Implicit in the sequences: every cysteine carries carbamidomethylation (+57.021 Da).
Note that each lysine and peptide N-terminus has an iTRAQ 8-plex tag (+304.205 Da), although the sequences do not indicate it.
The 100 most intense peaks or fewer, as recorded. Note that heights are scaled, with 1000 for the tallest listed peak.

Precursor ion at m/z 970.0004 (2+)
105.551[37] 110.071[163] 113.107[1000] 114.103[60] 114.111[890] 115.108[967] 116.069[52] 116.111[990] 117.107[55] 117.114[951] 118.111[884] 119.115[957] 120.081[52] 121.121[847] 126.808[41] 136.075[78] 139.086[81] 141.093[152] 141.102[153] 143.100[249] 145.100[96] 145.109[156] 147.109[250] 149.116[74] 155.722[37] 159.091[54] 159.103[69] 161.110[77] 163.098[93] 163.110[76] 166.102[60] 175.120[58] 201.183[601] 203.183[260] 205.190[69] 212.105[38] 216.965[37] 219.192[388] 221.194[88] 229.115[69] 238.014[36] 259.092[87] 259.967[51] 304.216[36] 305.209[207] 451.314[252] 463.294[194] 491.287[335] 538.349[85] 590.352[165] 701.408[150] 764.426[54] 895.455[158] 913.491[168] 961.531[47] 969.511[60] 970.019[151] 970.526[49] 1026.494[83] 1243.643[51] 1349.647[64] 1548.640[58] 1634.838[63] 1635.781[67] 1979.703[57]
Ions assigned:
451.31 y1
538.35 y2
701.41 y3
913.49 y5
1349.65 y9
491.29 b1
590.35 b2
764.43 b4
895.46 b5
1026.49 b6
463.29 a1
136.08 immonium Y
159.09 immonium W
305.21 cleaved tag
113.11 reporter
114.10 reporter
114.11 reporter
115.11 reporter
116.11 reporter
117.11 reporter
117.11 reporter
118.11 reporter
119.12 reporter
121.12 reporter
Peptide matches:
1) WVSSMMPDYSK [firm]
Modified residues: only the fixed ones; Monoisotopic mass: 1937.9841 Da; Explained intensity: 69%; From protein: DnaJ homolog subfamily C member 16 (PCOR1329_LOCUS81805, A0ABN9Y230)

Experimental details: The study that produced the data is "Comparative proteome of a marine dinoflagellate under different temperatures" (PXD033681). Sample from Prorocentrum donghaiense. Experimental condition: material: cells; medium: K medium in filtered seawater (30 psu); itraq mix: 19, 22, 25 and 28 °C, two biological replicates each. Cleavage enzyme: trypsin. How were the spectra acquired? On Q Exactive, using HCD.